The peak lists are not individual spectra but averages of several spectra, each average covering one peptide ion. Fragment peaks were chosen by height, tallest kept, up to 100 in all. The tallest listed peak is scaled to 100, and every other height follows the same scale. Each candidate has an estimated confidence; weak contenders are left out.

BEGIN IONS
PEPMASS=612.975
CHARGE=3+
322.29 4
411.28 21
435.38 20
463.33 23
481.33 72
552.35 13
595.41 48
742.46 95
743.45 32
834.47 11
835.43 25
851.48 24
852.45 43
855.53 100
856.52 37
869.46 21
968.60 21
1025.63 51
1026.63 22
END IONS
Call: QNNVNNQGLLFDPHAR, 90%
Chemical formula: C78H121N27O25
Calculated monoisotopic mass: 1835.9027 Da
Peaks accounted for:
435.38: b8^2
463.33: y4-NH3
552.35: b5-H2O
595.41: y5
742.46: y6
743.45: y6+i
851.48: b8-H2O
855.53: y7
856.52: y7+i
869.46: b8
968.60: y8
1025.63: y9
1026.63: y9+i

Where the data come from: In terms of species, the sample is from Zea mays. Note that fragmentation was by HCD. Fragment tolerance: 0.5 m/z.